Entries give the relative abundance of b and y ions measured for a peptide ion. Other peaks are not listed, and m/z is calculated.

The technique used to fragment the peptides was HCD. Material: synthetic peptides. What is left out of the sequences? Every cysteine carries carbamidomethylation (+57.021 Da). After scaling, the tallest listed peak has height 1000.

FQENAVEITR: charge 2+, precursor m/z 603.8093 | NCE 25
175.119; 32 y1
276.134; 584 b2
276.167; 92 y2
389.251; 81 y3
401.725; 2 y7++
405.177; 113 b3
466.246; 9 y8++
518.293; 269 y4
519.220; 32 b4
530.275; 97 y9++
590.257; 81 b5
617.362; 286 y5
688.399; 159 y6
689.325; 30 b6
802.442; 303 y7
818.368; 13 b7
931.484; 1000 y8
1059.543; 18 y9

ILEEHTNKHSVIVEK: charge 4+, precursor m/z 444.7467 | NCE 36
147.113; 1000 y1
227.175; 144 b2
276.155; 656 y2
375.224; 566 y3
406.237; 248 y7++
431.242; 49 y11+++
488.308; 468 y4
527.306; 35 y9++
554.965; 128 y14+++
577.830; 146 y10++
587.376; 178 y5
622.320; 103 b5
644.836; 189 b11++
646.359; 132 y11++
674.408; 634 y6
710.881; 47 y12++
775.402; 60 y13++
811.467; 241 y7
1154.653; 38 y10

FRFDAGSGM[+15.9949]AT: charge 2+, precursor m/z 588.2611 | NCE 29
120.066; 281 y1
191.103; 351 y2
304.177; 66 b2
338.138; 43 y3
347.669; 13 b6++
391.185; 31 b7++
395.159; 18 y4
419.696; 268 b8++
451.245; 18 b3
482.192; 10 y5
493.213; 431 b9++
514.727; 42 y10++
528.732; 60 b10++
539.213; 20 y6
566.272; 221 b4
610.250; 16 y7
637.309; 164 b5
694.331; 151 b6
781.363; 184 b7
838.384; 1000 b8
872.345; 7 y9
985.420; 623 b9
1028.447; 64 y10
1056.457; 109 b10

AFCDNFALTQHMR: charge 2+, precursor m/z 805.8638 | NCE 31
175.119; 817 y1
306.159; 166 y2
443.218; 138 y3
571.277; 164 y4
672.325; 650 y5
696.811; 175 y11++
770.345; 596 y12++
785.409; 690 y6
856.446; 1000 y7
1003.514; 246 y8
1117.557; 196 y9
1232.584; 228 y10
1392.615; 161 y11

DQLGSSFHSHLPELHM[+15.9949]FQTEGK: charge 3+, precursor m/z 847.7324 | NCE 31
147.113; 100 y1
204.134; 205 y2
244.093; 1000 b2
357.177; 60 b3
553.769; 81 y9++
666.816; 88 y11++
718.334; 104 b13++
835.404; 69 y14++
856.387; 74 y7
872.390; 72 b8
1093.010; 105 y19++
1096.481; 89 b10
1149.552; 283 y20++
1209.565; 86 b11
1332.625; 272 y11

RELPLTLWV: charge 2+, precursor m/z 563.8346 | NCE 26
118.086; 24 y1
304.166; 256 y2
355.713; 35 b6++
399.235; 20 b3
412.255; 22 b7++
417.250; 13 y3
505.295; 56 b8++
609.372; 43 b5
710.420; 178 b6
823.504; 1000 b7
1009.583; 69 b8

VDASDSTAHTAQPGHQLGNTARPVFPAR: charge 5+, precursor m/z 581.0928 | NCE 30
175.119; 408 y1
215.103; 1000 b2
286.140; 175 b3
521.955; 387 y14+++
573.313; 987 y16+++
593.328; 414 y11++
639.678; 137 y18+++
649.870; 832 y12++
713.899; 746 y13++
719.047; 406 y20+++
742.726; 280 y21+++
776.409; 255 y22+++
782.429; 209 y14++
805.419; 331 y23+++
843.762; 195 y24+++
859.466; 699 y16++
872.772; 220 y25+++

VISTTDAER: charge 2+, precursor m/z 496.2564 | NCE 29
175.119; 26 y1
213.160; 206 b2
296.140; 2 y5++
300.192; 22 b3
304.162; 4 y2
346.664; 3 y6++
375.199; 50 y3
390.180; 4 y7++
401.239; 1 b4
446.722; 6 y8++
490.226; 30 y4
591.273; 72 y5
692.321; 94 y6
779.353; 1000 y7
892.437; 50 y8

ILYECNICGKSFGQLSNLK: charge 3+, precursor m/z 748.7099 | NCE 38
147.113; 793 y1
227.175; 1000 b2
260.197; 392 y2
374.240; 289 y3
390.239; 112 b3
461.272; 884 y4
574.356; 333 y5
669.845; 228 y12++
759.436; 761 y7
783.409; 95 y14++
863.424; 134 y15++
906.504; 412 y8
927.945; 132 y16++
993.536; 767 y9
1121.631; 175 y10
1178.653; 405 y11
1338.683; 555 y12